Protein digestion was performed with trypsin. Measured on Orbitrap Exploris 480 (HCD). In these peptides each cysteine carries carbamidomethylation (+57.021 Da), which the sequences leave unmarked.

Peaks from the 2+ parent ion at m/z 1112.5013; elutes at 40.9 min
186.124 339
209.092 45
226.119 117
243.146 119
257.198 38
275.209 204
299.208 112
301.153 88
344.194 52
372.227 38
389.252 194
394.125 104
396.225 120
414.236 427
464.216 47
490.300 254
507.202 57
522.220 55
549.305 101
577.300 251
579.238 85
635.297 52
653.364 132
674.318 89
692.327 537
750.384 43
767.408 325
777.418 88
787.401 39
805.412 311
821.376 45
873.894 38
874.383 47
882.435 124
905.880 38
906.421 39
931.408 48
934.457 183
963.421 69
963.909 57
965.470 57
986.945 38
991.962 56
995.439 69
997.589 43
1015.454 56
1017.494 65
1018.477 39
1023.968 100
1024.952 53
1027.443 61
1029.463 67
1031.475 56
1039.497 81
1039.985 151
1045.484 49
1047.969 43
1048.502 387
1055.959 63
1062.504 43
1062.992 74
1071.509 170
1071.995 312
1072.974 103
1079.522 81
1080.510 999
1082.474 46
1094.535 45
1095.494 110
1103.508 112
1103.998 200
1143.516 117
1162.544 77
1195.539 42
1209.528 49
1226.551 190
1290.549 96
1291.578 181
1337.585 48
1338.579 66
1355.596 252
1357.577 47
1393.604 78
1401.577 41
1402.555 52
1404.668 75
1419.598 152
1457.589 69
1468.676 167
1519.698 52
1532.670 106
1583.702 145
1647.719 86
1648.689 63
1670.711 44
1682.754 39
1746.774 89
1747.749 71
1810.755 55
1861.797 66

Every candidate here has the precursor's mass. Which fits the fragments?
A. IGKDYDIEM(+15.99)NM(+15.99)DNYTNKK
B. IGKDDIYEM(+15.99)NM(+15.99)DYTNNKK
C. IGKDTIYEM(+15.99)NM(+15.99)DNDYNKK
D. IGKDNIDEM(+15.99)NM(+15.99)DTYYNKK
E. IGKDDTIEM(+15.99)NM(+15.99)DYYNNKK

IGKDYDIEM(+15.99)NM(+15.99)DNYTNKK, listed as A. Count the b and y ions that match: 24 for A, 18 for B, 9 for C, 8 for D and 8 for E.

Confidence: high
Assignments: 1080.510 is parent-CH4SO²⁺ | 692.327 is b6 | 414.236 is b4 | 186.124 is internal-GK | 767.408 is y6 | 805.412 is b7 | 490.300 is y4 | 1355.596 is y11-CH4SO | 577.300 is b5 | 275.209 is y2 | 1103.998 is parent-NH3²⁺ | 389.252 is y3 | 1226.551 is y10-CH4SO | 934.457 is b8 | 1468.676 is y12-CH4SO | 1419.598 is y11 | 1583.702 is y13-CH4SO | 653.364 is y5 | 882.435 is y7 | 396.225 is b4-H2O | 243.146 is internal-NK | 1143.516 is y9 | 299.208 is b3 | 1103.508 is parent-H2O²⁺ | 1532.670 is y12 | 394.125 is internal-DYD | 549.305 is a5 | 1290.549 is y10 | 674.318 is b6-H2O | 1746.774 is y14-CH4SO | 301.153 is internal-GKD | 777.418 is a7 | 1647.719 is y13 | 1079.522 is y9-CH4SO | 1393.604 is b12-CH4SO | 1457.589 is b12 | 1029.463 is y8 | 1861.797 is y15-CH4SO | 1017.494 is b9-CH4SO | 1055.959 is y17²⁺ | 1027.443 is y16²⁺ | 965.470 is y8-CH4SO | 1810.755 is y14 | 522.220 is internal-KDYD | 1402.555 is y11-NH3 | 344.194 is internal-TNK | 464.216 is internal-GKDY | 1670.711 is b14-CH4SO | 750.384 is y6-NH3 | 1195.539 is b10 | 1401.577 is y11-H2O | 787.401 is b7-H2O | 905.880 is y14²⁺ | 873.894 is y14-CH4SO²⁺ | 372.227 is y3-NH3 | 257.198 is y2-H2O